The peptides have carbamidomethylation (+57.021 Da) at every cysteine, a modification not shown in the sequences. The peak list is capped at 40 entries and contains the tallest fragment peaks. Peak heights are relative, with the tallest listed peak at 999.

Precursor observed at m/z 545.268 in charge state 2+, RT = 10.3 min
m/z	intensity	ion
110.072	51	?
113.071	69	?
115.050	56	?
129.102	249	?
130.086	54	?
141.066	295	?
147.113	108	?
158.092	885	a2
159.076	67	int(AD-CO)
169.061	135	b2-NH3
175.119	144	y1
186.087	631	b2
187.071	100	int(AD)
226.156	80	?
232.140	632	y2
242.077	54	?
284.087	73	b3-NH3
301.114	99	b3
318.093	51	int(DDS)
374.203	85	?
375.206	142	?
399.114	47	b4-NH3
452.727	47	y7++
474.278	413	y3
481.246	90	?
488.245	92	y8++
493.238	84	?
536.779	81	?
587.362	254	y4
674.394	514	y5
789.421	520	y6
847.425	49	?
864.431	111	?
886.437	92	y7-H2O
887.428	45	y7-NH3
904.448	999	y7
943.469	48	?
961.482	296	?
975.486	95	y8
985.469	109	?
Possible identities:
1. NADDSLK[+114.0429]GR, very strong
Modified residues: a diglycine remnant of ubiquitin on K7
Calculated monoisotopic mass: 1088.5210 Da
Share of listed intensity explained: 74%
Backbone bonds with an ion: 8 of 8
Protein match: Small ribosomal subunit protein eS1 (RPS1, A0A0F7SNW6)
Residues: 56-64
Species: Phaffia rhodozyma

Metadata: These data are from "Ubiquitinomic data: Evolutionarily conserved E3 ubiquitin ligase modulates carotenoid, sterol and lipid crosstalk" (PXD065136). Sample species: Phaffia rhodozyma. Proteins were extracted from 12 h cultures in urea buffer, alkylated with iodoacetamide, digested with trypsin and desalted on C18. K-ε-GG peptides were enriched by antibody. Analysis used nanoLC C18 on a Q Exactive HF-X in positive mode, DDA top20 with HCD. Enzymatic digestion was performed using trypsin. Fragmentation by HCD; spectra measured on Q Exactive HF-X.